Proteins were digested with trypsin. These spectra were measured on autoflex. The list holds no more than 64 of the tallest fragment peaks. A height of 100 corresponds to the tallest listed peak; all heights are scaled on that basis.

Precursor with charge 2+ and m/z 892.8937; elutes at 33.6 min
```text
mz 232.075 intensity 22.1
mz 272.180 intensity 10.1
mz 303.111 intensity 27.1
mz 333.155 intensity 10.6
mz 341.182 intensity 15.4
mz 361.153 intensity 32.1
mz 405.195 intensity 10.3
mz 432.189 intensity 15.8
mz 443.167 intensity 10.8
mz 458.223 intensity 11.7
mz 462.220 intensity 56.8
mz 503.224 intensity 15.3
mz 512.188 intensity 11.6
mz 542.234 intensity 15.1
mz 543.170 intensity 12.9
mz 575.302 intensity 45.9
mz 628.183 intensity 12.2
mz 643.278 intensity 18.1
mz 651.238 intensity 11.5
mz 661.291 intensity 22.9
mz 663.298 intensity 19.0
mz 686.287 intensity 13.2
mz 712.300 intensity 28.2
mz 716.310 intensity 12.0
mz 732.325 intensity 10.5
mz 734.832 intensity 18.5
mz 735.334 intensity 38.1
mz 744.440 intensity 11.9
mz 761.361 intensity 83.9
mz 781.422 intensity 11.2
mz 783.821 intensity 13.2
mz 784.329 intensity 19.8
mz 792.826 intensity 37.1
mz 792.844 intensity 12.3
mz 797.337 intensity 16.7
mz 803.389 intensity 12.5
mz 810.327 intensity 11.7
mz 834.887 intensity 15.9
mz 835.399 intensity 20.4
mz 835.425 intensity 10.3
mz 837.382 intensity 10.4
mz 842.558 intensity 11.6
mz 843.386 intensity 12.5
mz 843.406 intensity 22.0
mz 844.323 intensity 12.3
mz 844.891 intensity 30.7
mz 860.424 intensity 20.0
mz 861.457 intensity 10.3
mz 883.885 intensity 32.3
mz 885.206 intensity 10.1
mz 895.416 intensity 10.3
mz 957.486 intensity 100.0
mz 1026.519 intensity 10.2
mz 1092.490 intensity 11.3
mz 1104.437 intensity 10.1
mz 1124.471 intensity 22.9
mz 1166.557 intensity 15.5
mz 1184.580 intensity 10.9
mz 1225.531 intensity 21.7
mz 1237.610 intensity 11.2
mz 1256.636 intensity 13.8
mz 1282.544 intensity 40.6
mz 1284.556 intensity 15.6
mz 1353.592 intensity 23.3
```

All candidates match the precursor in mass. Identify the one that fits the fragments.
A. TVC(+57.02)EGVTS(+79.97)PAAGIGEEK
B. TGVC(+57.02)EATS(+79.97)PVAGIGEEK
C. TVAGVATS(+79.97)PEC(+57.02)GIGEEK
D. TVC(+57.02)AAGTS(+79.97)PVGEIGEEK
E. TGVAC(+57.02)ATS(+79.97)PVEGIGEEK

Which one? D, TVC(+57.02)AAGTS(+79.97)PVGEIGEEK. Ion types: b and y; matched: 5 for A, 3 for B, 4 for C, 15 for D and 9 for E.

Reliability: 0.99
Peak labels:
- C(+57.02)A internal, 232.075
- C(+57.02)AA internal, 303.111
- a3+, 333.155
- b3+, 361.153
- y3+, 405.195
- b4+, 432.189
- y4+, 462.220
- b5+, 503.224
- b6-H2O+, 542.234
- y5+, 575.302
- b7-H2O+, 643.278
- b7+, 661.291
- y7+, 761.361
- y15-H2O++, 783.821
- y15-NH3++, 784.329
- y15++, 792.826
- y8-NH3+, 843.406
- y8+, 860.424
- parent-H2O++, 883.885
- y9+, 957.486
- y10-H3PO4+, 1026.519
- y10+, 1124.471
- y12-H3PO4+, 1184.580
- y11+, 1225.531
- y12+, 1282.544
- y13+, 1353.592